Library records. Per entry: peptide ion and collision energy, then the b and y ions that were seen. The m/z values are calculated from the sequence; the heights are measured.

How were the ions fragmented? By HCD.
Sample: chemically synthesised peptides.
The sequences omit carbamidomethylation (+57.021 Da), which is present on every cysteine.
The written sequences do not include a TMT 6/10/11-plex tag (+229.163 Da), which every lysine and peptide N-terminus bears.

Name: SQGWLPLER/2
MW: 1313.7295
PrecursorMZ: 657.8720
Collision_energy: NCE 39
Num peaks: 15
175.119 999 y1
304.162 70 y2
317.202 280 b1
445.261 210 b2
502.282 350 b3
514.298 390 y4
627.382 110 y5
688.362 889 b4
801.446 919 b5
813.462 70 y6
870.483 190 y7
898.498 40 b6
998.542 140 y8
1011.582 80 b7
1140.625 160 b8

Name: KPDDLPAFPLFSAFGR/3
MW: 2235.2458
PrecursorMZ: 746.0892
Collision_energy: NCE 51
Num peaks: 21
175.119 170 y1
232.140 50 y2
294.218 80 b1^2
379.209 50 y3
400.258 320 b3^2
450.246 50 y4
457.771 999 b4^2
514.313 110 b5^2
537.278 90 y5
562.839 90 b6^2
587.428 220 b1
598.358 80 b7^2
684.346 100 y6
797.430 50 y7
799.508 50 b3
894.483 90 y8
914.535 160 b4
1027.619 20 b5
1041.552 10 y9
1112.589 10 y10
1209.641 10 y11

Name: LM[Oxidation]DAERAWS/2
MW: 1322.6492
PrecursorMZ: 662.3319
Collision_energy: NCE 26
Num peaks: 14
292.129 80 y2
343.254 140 b1
481.252 260 b6^2
490.290 40 b2
516.771 140 b7^2
519.267 170 y4
605.317 579 b3
609.811 559 b8^2
648.310 40 y5
676.354 60 b4
719.347 999 y6
805.396 140 b5
834.374 60 y7
981.409 130 y8

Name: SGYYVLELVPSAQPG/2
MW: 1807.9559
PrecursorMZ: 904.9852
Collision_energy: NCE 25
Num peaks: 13
173.092 573 y2
301.151 53 y3
556.273 466 y6
655.341 40 y7
700.350 27 b4
799.419 120 b5
912.503 80 b6
1041.545 253 b7
1154.630 360 b8
1253.698 999 b9
1437.783 13 b11
1508.820 27 b12
1636.878 107 b13

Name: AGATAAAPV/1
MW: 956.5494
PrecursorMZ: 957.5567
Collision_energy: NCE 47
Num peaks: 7
215.139 190 y2
301.207 470 b1
358.229 679 b2
429.266 879 b3
530.314 999 b4
601.351 430 b5
672.388 80 b6

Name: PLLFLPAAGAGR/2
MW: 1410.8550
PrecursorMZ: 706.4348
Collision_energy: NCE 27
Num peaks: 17
175.119 420 y1
232.140 30 y2
303.178 40 y3
360.199 90 y4
431.236 70 y5
440.307 829 b2
553.391 999 b3
599.326 889 y7
700.460 380 b4
712.410 300 y8
813.544 619 b5
859.478 609 y9
972.562 260 y10
981.633 60 b7
1052.671 60 b8
1085.647 50 y11
1180.729 30 b10

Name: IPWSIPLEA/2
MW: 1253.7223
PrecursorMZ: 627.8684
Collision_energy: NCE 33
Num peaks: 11
219.098 100 y2
332.182 70 y3
343.254 480 b1
429.234 679 y4
440.307 10 b2
542.318 20 y5
626.386 60 b3
713.418 699 b4
826.502 999 b5
923.555 10 b6
1036.639 80 b7

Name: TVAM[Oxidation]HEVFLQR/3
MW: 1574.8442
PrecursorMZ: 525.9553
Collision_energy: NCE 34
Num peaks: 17
175.119 300 y1
303.178 80 y2
331.218 90 b1
393.212 280 b5^2
416.262 190 y3
430.286 190 b2
457.734 480 b6^2
464.754 170 y7^2
501.323 769 b3
507.268 120 b7^2
563.330 699 y4
580.802 30 b8^2
648.359 480 b4
662.398 999 y5
785.418 20 b5
791.441 629 y6
928.500 110 y7

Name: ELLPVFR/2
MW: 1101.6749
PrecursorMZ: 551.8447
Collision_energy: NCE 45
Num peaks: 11
175.119 649 y1
322.187 90 y2
359.213 659 b1
421.256 20 y3
472.297 889 b2
518.309 240 y4
585.381 999 b3
631.393 70 y5
682.434 80 b4
744.477 140 y6
781.502 50 b5

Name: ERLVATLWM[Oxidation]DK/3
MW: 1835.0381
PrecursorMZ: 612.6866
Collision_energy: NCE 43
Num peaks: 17
258.161 250 b2^2
314.703 30 b3^2
359.213 60 b1
364.237 120 b4^2
376.276 999 y1
399.755 120 b5^2
450.279 420 b6^2
491.303 480 y2
506.821 260 b7^2
515.314 50 b2
599.861 80 b8^2
628.398 20 b3
638.338 100 y3
727.466 20 b4
798.503 90 b5
899.551 190 b6
1012.635 150 b7

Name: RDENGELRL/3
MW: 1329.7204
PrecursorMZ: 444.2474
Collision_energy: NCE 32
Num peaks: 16
132.102 90 y1
193.639 40 b1^2
251.153 280 b2^2
288.203 320 y2
315.674 170 b3^2
372.696 130 b4^2
401.206 180 b5^2
401.287 519 y3
465.728 999 b6^2
522.270 220 b7^2
587.351 170 y5
630.341 20 b3
701.394 100 y6
830.437 60 y7
930.448 30 b6
945.464 20 y8

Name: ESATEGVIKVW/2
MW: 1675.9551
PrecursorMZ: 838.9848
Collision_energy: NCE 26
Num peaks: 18
359.213 170 b1
446.245 70 b2
517.282 100 b3
618.330 70 b4
661.423 150 y3
687.406 719 b9^2
736.940 999 b10^2
747.372 160 b5
774.508 110 y4
804.394 60 b6
873.576 20 y5
903.462 110 b7
930.597 130 y6
1016.546 80 b8
1059.640 50 y7
1160.688 60 y8
1231.725 30 y9
1318.757 100 y10

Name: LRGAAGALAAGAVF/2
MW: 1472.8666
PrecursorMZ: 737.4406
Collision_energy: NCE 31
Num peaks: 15
166.086 20 y1
265.155 80 y2
413.758 10 b7^2
470.301 60 b8^2
505.819 170 b9^2
541.338 200 b10^2
569.848 679 b11^2
605.367 999 b12^2
654.901 370 b13^2
826.510 10 b7
939.594 30 b8
1010.631 40 b9
1081.668 30 b10
1138.689 20 b11
1209.727 70 b12